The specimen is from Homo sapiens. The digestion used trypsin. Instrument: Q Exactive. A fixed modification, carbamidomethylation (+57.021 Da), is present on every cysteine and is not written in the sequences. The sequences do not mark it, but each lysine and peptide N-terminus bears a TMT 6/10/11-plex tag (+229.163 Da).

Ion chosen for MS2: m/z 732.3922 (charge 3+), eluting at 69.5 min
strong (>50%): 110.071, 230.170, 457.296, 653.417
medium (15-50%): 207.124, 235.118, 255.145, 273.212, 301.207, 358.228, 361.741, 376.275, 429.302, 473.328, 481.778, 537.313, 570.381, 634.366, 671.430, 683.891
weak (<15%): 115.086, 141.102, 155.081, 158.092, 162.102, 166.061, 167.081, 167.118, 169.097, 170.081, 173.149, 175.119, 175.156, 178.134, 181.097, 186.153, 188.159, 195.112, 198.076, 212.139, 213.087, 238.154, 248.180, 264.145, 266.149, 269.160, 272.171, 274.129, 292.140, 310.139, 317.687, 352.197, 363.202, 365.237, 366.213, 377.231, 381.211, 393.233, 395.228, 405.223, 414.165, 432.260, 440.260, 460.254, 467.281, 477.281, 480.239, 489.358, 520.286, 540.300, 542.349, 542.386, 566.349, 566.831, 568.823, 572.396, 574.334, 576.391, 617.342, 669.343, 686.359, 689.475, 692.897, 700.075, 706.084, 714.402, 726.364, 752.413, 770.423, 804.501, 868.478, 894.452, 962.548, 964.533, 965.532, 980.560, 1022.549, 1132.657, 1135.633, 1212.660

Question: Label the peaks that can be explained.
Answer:
175.119 → y1
272.171 → y2
440.260 → y4
537.313 → y5
269.160 → y5++
634.366 → y6
317.687 → y6++
366.213 → y7++
868.478 → y8
965.532 → y9
1022.549 → y10
1135.633 → y11
301.207 → b1
358.228 → b2
457.296 → b3
570.381 → b4
158.092 → y1-NH3
255.145 → y2-NH3
520.286 → y5-NH3
617.342 → y6-NH3
653.417 → b5-H3PO4
962.548 → b8-H3PO4
1132.657 → b10-H3PO4
683.891 → b12-H3PO4++
273.212 → a1
429.302 → a3
542.386 → a4
141.102 → internal-PA-CO
155.081 → internal-GP
167.118 → internal-PP-CO
169.097 → internal-PA
195.112 → internal-PP
207.124 → internal-PH-CO
213.087 → internal-PD
235.118 → internal-PH
266.149 → internal-PPA
292.140 → internal-GPH
310.139 → internal-PPD
363.202 → internal-PPPA
405.223 → internal-LGPH
460.254 → internal-PPPPA
110.071 → immonium H
230.170 → cleaved tag

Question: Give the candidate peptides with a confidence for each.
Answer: AGVLT[Phospho]PPDLGPHPPPPAPR
Match confidence: very strong

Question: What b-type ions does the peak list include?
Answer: b1, b2, b3 and b4.

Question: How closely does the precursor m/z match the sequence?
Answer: The theoretical value, m/z 732.3907, yields a relative error of +2.0 ppm.

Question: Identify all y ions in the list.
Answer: y1, y2, y4, y5, y6, y7, y8, y9, y10 and y11.